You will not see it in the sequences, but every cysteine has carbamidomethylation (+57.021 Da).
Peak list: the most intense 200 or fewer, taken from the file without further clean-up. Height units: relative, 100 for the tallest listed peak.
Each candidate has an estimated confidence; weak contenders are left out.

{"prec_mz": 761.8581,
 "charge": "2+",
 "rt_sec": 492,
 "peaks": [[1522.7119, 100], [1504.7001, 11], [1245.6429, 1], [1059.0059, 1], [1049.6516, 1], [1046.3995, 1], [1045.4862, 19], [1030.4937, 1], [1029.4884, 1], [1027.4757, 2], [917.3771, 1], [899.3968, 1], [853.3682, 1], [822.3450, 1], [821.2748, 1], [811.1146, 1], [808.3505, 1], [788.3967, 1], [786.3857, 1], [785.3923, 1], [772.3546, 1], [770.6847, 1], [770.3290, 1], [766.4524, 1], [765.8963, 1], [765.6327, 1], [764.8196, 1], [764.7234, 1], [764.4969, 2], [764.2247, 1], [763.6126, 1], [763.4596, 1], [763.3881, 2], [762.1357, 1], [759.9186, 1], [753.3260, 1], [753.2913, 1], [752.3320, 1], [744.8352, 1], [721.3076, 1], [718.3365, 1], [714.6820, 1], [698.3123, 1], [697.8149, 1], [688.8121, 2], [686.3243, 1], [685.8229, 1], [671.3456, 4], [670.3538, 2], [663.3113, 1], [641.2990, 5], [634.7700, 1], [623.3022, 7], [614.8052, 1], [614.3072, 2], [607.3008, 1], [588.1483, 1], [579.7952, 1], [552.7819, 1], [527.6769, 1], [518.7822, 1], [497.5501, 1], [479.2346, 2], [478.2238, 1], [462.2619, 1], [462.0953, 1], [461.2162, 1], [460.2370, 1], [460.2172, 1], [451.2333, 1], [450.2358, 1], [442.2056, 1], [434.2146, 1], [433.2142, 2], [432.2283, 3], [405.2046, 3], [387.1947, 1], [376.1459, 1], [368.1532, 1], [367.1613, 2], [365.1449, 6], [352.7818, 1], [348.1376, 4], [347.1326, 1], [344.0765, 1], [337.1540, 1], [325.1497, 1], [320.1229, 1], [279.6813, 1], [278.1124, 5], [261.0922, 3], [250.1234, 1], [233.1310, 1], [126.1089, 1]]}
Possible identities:
1) YNSLPYDHKEEK [0.99]
Chemical formula: C68H99N17O23
Calculated monoisotopic mass: 1521.7100 Da
Precursor mass error: -5.5 ppm
Bond coverage: 6 of 11
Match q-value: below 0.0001
Protein match: Nodulation protein L (Amuc_0739, B2UQ40)
Protein positions: 34-45
Protein's organism: Akkermansia muciniphila
Neutral mass: 1521.702 Da
Identified fragments:
y(3) +EEK: 405.2046
y(5) +HK: 670.3538
y(8) +PYD: 1045.4862
y(9)^2 +L: 579.7952
y(10)^2 +S: 623.3022
b(2) +YN: 278.1124
b(3) +S: 365.1449
b(4) +L: 478.2238
b(7) +PYD: 853.3682
b(11)^2: 688.8121
y(8)-H2O: 1027.4757
y(10)-H2O^2: 614.3072
b(2)-NH3: 261.0922
b(3)-H2O: 347.1326
b(4)-H2O: 460.2172
b(6)-NH3: 721.3076
a(2): 250.1234
a(3): 337.1540
a(4): 450.2358
parent: 1522.7119
internal PYDHK: 641.2990
y(10)-H2O^2 13C: 614.8052

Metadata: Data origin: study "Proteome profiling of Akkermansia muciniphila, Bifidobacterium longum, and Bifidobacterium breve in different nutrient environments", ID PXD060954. Sample origin: Akkermansia muciniphila ATCC BAA-835. The sample: strain: ATCC BAA-835; treatment: monoculture; medium: BHI base medium; material: cell pellet; time: 24 h. Proteins were proteolysed with trypsin. Spectra were acquired on timsTOF Pro.